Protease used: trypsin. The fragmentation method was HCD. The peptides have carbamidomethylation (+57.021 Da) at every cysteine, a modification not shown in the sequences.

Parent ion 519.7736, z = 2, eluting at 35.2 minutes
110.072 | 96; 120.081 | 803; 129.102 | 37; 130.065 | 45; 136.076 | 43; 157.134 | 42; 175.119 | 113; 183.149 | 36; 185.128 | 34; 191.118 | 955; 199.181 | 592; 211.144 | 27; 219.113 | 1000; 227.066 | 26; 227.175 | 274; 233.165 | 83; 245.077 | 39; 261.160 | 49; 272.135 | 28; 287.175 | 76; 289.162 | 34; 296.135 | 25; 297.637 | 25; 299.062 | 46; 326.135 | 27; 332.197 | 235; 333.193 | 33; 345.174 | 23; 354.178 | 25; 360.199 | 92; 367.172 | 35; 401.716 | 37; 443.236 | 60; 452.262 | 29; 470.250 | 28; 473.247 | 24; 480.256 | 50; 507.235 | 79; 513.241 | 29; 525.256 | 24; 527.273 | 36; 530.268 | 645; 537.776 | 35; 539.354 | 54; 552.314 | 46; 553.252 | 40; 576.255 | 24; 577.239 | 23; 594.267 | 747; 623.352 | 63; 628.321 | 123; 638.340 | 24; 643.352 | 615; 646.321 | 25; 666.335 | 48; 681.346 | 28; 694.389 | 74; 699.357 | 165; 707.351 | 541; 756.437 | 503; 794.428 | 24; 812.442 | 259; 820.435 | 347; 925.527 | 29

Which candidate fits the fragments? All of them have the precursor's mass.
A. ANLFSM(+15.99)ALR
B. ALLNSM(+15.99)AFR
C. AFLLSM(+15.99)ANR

Candidate C.

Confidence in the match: very high
Fragment ions: 120.081 is imm F | 175.119 is y1 | 191.118 is a2 | 199.181 is internal LL-CO | 219.113 is b2 | 227.175 is internal LL | 233.165 is internal FL-CO | 261.160 is internal FL | 272.135 is y2-NH3 | 289.162 is y2 | 297.637 is y5^2+ | 332.197 is b3 | 345.174 is y6-H2O^2+ | 354.178 is y6^2+ | 360.199 is y3 | 401.716 is y7-H2O^2+ | 443.236 is y4-CH4SO | 507.235 is y4 | 530.268 is y5-CH4SO | 576.255 is y5-H2O | 577.239 is y5-NH3 | 594.267 is y5 | 643.352 is y6-CH4SO | 707.351 is y6 | 756.437 is y7-CH4SO | 820.435 is y7